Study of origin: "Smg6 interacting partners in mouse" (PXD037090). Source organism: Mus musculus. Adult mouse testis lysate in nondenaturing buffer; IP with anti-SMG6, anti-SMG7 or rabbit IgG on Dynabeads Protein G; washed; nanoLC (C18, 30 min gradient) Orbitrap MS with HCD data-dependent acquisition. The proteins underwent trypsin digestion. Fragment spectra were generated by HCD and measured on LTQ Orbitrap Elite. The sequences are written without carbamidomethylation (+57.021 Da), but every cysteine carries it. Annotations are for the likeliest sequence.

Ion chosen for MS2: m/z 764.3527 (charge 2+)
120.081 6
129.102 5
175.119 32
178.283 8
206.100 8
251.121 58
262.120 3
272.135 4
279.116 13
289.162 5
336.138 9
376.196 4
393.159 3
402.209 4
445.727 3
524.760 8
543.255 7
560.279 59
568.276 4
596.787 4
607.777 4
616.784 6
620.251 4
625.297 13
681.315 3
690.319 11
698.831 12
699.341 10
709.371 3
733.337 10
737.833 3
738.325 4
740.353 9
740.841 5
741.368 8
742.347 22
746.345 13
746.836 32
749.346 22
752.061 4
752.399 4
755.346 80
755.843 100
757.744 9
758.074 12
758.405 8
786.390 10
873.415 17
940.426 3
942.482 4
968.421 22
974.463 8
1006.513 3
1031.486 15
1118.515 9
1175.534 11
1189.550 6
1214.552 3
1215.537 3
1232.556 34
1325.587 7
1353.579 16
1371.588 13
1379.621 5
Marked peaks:
| m/z | ion |
|---|---|
| 175.119 | y1+ |
| 289.162 | y2+ |
| 376.196 | y3+ |
| 560.279 | y5+ |
| 402.209 | y7++ |
| 445.727 | y8++ |
| 524.760 | y10++ |
| 568.276 | y11++ |
| 596.787 | y12++ |
| 625.297 | y13++ |
| 698.831 | y14++ |
| 279.116 | b2+ |
| 336.138 | b3+ |
| 393.159 | b4+ |
| 968.421 | b10+ |
| 1353.579 | b14+ |
| 272.135 | y2-NH3+ |
| 543.255 | y5-NH3+ |
| 786.390 | y7-NH3+ |
| 873.415 | y8-NH3+ |
| 974.463 | y9-NH3+ |
| 1031.486 | y10-NH3+ |
| 1118.515 | y11-NH3+ |
| 1175.534 | y12-NH3+ |
| 1232.556 | y13-NH3+ |
| 616.784 | y13-NH3++ |
| 1379.621 | y14-NH3+ |
| 690.319 | y14-NH3++ |
| 620.251 | b7-H2O+ |
| 251.121 | a2+ |
| 940.426 | a10+ |
| 1325.587 | a14+ |
| 755.346 | precursor-H2O++ |
| 755.843 | precursor-NH3++ |
| 262.120 | internal FGG |
| 120.081 | F immonium |
Peptide: MFGGSGTSSRPSSNR
Assignment confidence: 0.99
Error: +0.8 ppm
From protein: Vimentin (Vim, P20152)
Location: 14-28
Neutral mass: 1526.691 Da
Stretches of unproven order: G6-T7, S9-R10, P11-S12